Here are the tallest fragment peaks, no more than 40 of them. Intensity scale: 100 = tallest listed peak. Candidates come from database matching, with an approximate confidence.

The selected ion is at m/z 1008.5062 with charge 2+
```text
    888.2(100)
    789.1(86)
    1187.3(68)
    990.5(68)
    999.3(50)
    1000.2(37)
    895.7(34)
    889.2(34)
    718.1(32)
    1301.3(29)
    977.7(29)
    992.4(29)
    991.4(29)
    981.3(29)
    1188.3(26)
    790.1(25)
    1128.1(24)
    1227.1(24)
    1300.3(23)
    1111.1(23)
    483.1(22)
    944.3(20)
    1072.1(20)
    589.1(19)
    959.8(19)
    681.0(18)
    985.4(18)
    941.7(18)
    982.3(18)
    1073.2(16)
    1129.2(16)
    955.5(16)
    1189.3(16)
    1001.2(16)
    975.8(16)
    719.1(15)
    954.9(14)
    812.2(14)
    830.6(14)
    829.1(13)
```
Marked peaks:
* 589.1 = y_5
* 718.1 = y_6 +E
* 789.1 = y_7 +A
* 888.2 = y_8 +V
* 1072.1 = y_10 +AI
* 1187.3 = y_11 +D
* 1300.3 = y_12 +I
* 829.1 = b_7
* 1128.1 = b_10 +DAI
* 1227.1 = b_11 +V
* 483.1 = b_4-NH3
* 812.2 = b_7-NH3
* 1111.1 = b_10-NH3
* 944.3 = y_17^2+ or b_8
* 999.3 = parent-H2O^2+
* 719.1 = y_6 isotope
* 790.1 = y_7 isotope
* 889.2 = y_8 isotope
* 1073.2 = y_10 isotope
* 1129.2 = b_10 isotope
* 1188.3 = y_11 isotope
Assignment: QLEESEIDAIVAEIEAEK
Confidence: high, 90%
Chemical formula: C86H142N20O35 | Calculated mass: 2014.9946 Da | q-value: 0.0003 | Precursor neutral mass: 2014.998 Da

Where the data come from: Proteolytic enzyme: trypsin. Precursor fragmentation: CID. MS2 resolution: low (0.5 m/z tolerance).